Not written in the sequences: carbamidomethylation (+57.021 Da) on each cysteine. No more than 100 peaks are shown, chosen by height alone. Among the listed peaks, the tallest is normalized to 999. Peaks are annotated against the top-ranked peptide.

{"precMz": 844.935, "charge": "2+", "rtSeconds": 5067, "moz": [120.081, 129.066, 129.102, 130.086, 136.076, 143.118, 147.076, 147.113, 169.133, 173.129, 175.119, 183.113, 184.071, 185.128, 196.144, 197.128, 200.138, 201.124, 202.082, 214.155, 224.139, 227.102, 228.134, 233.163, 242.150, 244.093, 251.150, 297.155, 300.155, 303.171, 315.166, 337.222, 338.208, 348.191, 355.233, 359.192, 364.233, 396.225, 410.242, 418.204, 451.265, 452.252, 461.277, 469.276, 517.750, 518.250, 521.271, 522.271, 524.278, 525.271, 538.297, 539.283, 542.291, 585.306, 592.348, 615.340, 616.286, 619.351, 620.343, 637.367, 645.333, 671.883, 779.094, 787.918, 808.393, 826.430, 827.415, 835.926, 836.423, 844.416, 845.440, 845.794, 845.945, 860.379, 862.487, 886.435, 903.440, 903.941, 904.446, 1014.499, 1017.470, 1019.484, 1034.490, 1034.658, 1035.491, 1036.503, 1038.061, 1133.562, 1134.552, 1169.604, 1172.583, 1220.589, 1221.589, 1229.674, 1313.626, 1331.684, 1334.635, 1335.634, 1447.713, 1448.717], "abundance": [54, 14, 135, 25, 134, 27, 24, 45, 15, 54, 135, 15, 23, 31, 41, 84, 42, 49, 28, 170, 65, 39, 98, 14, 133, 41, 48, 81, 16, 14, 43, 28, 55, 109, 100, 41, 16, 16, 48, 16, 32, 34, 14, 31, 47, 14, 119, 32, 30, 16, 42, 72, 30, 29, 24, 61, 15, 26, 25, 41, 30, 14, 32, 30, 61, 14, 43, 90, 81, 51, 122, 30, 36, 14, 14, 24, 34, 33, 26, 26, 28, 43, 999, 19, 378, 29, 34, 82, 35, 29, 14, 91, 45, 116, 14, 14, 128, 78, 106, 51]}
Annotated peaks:
mz,ion
175.119,y1 +R
418.204,y3 +QD
645.333,y5 +NI
808.393,y6 +Y
1034.490,y8 +PE
517.750,y8^2
1133.562,y9 +V
1220.589,y10 +S
1334.635,y11 +N
1447.713,y12 +L
242.150,b2 +QL
355.233,b3 +L
469.276,b4 +N
1017.470,y8-NH3
224.139,b2-H2O
337.222,b3-H2O
338.208,b3-NH3
451.265,b4-H2O
452.252,b4-NH3
538.297,b5-H2O
539.283,b5-NH3
637.367,b6-H2O
214.155,a2
835.926,precursor-H2O^2
169.133,int. VP-CO
184.071,int. NS-H2O
197.128,int. VP
200.138,int. LN-CO
202.082,int. NS
227.102,int. PE
228.134,int. LN
244.093,int. QD
297.155,int. LNS-H2O
315.166,int. LNS
136.076,imm Y
518.250,y8^2 M+1
836.423,precursor-H2O^2 M+1
1035.491,y8 M+1
1221.589,y10 M+1
1335.634,y11 M+1
1448.717,y12 M+1
Sequence: QLLNSVPEYNIQDR (almost certain, 99%)
Molecular formula: C73H117N21O25; Backbone bonds with an ion: 9 of 13; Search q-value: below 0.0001

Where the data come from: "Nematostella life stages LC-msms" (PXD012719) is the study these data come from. Species sampled: Nematostella vectensis. The digesting enzyme was trypsin. For these measurements the instrument was Q Exactive and fragmentation was done by HCD.